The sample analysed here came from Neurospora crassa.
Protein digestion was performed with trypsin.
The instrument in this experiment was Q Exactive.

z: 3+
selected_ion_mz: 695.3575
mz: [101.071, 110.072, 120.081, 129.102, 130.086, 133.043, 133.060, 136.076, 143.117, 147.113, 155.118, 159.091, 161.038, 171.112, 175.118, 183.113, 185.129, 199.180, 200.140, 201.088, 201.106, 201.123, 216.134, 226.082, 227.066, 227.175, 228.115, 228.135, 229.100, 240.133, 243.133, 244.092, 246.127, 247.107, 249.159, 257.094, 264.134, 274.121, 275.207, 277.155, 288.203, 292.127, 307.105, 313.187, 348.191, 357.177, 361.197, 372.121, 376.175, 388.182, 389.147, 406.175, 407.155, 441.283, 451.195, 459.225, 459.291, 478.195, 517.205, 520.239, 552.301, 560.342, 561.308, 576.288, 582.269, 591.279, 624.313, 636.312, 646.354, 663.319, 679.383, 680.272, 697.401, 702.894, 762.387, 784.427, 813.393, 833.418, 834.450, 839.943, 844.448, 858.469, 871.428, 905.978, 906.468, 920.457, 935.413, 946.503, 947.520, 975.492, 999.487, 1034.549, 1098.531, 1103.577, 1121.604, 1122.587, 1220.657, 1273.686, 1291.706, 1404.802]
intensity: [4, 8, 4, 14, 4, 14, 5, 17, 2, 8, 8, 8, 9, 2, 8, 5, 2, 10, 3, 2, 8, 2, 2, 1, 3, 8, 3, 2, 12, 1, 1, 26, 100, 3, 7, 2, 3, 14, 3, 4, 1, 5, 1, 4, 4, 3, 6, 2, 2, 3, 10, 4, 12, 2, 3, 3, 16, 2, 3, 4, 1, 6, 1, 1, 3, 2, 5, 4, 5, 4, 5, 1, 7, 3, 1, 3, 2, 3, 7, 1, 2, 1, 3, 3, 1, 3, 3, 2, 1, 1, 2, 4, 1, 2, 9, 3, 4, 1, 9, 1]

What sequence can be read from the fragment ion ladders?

Precursor (3+) at m/z 695.3575: neutral mass 2083.051 Da.

y ladder as read from the C-terminus, with water plus a proton (19.018) as the base:
y1 147.113: +128.095 = K
y2 275.207: +128.094 = K
y4 459.291: +184.084 = possibly P + S (order not shown)
y5 560.342: +101.051 = T
y6 697.401: +137.059 = H
y7 834.450: +137.049 = H
y? 1121.604: +287.154 = possibly M + R (order not shown)
y? 1220.657: +99.053 = V
y? 1291.706: +71.049 = A
y? 1404.802: +113.096 = L/I
Last y ion to MH+: 679.26 = unidentified residues

b ions in order from the N-terminus, measured from a proton (1.007):
b2 274.121: +273.114 = possibly C(+57.02) + L/I, or S + W (order not shown)
b3 389.147: +115.026 = D
b4 517.205: +128.058 = Q
b5 680.272: +163.067 = Y

Combined: <273.114>DQYLAV<287.154>HHT<184.084>KK. These steps give only the mass of each gap. I and L are not distinguished.

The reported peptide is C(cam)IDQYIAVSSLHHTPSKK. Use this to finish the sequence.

273.114: C(cam)I, 273.115 by calculation
287.154: SSL, 287.148 by calculation
184.084: PS, 184.085 by calculation
Peptide mass: 2083.052 Da (calculated).

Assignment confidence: 99%
Peak annotations: {"imm Q": 101.071, "imm H": 110.072, "y1-H2O": 129.102, "y1-NH3": 130.086, "a1": 133.043, "imm Y": 136.076, "AV-CO internal": 143.117, "y1": 147.113, "AV internal": 171.112, "SL-H2O internal": 183.113, "IA internal": 185.129, "SL internal": 201.123, "SK internal": 216.134, "DQ internal": 244.092, "a2": 246.127, "YI-CO internal": 249.159, "QY-CO internal": 264.134, "b2": 274.121, "y2": 275.207, "YI internal": 277.155, "QY internal": 292.127, "PSK internal": 313.187, "YIA internal": 348.191, "IDQ internal": 357.177, "b3": 389.147, "DQY internal": 407.155, "y4-H2O": 441.283, "y4": 459.291, "b4": 517.205, "IDQY internal": 520.239, "y10-H2O²⁺": 552.301, "y5": 560.342, "y10²⁺": 561.308, "y12²⁺": 646.354, "y6-H2O": 679.383, "b5": 680.272, "y6": 697.401, "y13²⁺": 702.894, "y14²⁺": 784.427, "b14²⁺": 813.393, "y7": 834.450, "y15-NH3²⁺": 839.943, "y16²⁺": 905.978, "y10-H2O": 1103.577, "y10": 1121.604, "y11": 1220.657, "y12-H2O": 1273.686, "y12": 1291.706, "y13": 1404.802}